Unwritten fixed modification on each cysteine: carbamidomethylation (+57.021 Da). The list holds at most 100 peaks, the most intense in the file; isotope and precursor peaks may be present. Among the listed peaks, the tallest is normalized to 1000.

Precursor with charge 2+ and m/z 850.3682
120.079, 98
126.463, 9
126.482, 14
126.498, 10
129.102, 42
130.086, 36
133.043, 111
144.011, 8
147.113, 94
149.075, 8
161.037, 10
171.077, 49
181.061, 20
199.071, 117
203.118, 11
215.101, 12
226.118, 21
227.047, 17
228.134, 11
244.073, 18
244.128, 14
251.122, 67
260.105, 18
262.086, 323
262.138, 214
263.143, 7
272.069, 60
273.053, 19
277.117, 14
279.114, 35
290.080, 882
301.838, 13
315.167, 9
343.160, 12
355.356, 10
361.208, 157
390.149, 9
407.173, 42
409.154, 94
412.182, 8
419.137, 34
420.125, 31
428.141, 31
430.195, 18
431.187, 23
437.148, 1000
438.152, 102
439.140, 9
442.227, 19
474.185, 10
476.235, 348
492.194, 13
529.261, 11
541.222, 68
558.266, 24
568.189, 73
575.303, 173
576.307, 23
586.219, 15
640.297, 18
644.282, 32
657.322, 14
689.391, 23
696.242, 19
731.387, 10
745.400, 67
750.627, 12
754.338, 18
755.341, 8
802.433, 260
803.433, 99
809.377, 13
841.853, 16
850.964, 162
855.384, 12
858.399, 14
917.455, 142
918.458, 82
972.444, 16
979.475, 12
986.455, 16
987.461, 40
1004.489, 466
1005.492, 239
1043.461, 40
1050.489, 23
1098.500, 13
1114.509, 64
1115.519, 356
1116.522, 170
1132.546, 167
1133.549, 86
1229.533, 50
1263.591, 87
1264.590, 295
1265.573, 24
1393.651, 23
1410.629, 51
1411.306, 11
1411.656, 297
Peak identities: 147.113 y1 | 262.138 y2 | 361.208 y3 | 476.235 y4 | 575.303 y5 | 745.400 y7 | 802.433 y8 | 917.455 y9 | 1004.489 y10 | 1132.546 y11 | 1263.591 y12 | 290.080 b2 | 437.148 b3 | 568.189 b4 | 696.242 b5 | 129.102 y1-H2O | 130.086 y1-NH3 | 244.128 y2-H2O | 987.461 y10-NH3 | 1115.519 y11-NH3 | 558.266 y11-NH3++ | 272.069 b2-H2O | 419.137 b3-H2O | 133.043 a1 | 262.086 a2 | 409.154 a3 | 841.853 prec-NH3++ | 215.101 internal VD | 228.134 internal GGL | 251.122 internal FM-CO | 260.105 internal MQ | 277.117 internal EF | 279.114 internal FM | 343.160 internal DGGL | 407.173 internal FMQ | 120.079 immonium F | 263.143 y2 M+1 | 438.152 b3 M+1 | 576.307 y5 M+1 | 803.433 y8 M+1 | 918.458 y9 M+1 | 1005.492 y10 M+1 | 1116.522 y11-NH3 M+1 | 1133.549 y11 M+1
First choice: CEFMQSDGGLVDVDK 0.99
Theoretical neutral mass: 1698.7229 Da; Source protein: 5-oxoprolinase (SMACR_03136, A0A8S8ZXX1); Location: 295-309; Order taken from the database: C1-E2, G9-L10

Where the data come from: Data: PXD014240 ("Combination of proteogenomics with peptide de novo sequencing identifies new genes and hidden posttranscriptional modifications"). Organism(s): Sordaria macrospora. Experimental condition: strain: R19027 (wild type); genotype: wild type; genome: PRJNA391581; material: mycelium; time: 7 days; medium: BMM liquid medium; method: trypsin digestion, pH 8. Cleavage enzyme: trypsin.